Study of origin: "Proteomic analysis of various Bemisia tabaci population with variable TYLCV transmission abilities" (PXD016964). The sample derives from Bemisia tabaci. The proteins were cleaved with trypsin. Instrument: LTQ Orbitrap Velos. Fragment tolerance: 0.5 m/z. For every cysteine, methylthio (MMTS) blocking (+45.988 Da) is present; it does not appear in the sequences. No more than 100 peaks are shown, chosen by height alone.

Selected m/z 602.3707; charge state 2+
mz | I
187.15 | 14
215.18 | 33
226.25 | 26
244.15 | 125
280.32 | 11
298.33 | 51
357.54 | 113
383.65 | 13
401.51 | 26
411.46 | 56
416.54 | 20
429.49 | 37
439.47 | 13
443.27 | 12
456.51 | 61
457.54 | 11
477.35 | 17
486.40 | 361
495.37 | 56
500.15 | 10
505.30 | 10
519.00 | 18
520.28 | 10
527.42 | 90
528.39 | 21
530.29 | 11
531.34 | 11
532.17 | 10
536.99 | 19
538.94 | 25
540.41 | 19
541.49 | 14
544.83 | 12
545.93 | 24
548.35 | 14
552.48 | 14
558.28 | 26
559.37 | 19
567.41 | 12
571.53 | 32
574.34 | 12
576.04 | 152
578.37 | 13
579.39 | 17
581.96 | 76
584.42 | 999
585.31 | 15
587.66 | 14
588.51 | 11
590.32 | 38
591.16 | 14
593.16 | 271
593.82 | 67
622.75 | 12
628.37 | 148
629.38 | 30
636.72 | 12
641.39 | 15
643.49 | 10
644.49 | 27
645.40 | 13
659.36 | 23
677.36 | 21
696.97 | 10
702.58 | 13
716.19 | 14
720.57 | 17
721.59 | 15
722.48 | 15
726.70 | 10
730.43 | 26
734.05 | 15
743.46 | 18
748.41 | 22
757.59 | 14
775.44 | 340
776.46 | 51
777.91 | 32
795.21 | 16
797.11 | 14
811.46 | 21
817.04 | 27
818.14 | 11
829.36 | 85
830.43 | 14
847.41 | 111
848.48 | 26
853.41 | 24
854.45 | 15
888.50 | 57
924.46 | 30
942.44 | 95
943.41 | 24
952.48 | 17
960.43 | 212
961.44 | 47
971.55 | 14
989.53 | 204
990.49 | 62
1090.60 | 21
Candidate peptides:
1. ITTLFTAVIPK 0.99
PTMs: none
Monoisotopic mass: 1202.7275 Da
Precursor mass error: -0.5 ppm
Backbone bonds with an ion: 9 of 10
From protein: S-methyl-5'-thioadenosine phosphorylase (BEMITA_LOCUS1461, A0A9P0EY71)
Location: 243-253
Species: Bemisia tabaci
Order not fixed by the main ion series: P10-K11
Matched peaks: {"215.18": "b_2", "226.25": "y_2-H2O", "244.15": "y_2", "298.33": "b_3-H2O", "486.40": "y_9-H2O^2", "495.37": "y_9^2", "527.42": "y_5", "528.39": "y_5+i", "545.93": "y_10^2", "558.28": "b_5-H2O", "576.04": "b_5", "593.16": "precursor-H2O^2", "628.37": "y_6", "629.38": "y_6+i", "659.36": "b_6-H2O", "677.36": "b_6", "730.43": "b_7-H2O", "748.41": "b_7", "775.44": "y_7", "776.46": "y_7+i", "829.36": "b_8-H2O", "830.43": "b_8-H2O+i", "847.41": "b_8", "848.48": "b_8+i", "888.50": "y_8", "942.44": "b_9-H2O", "943.41": "b_9-H2O+i", "960.43": "b_9", "961.44": "b_9+i", "989.53": "y_9", "990.49": "y_9+i", "1090.60": "y_10"}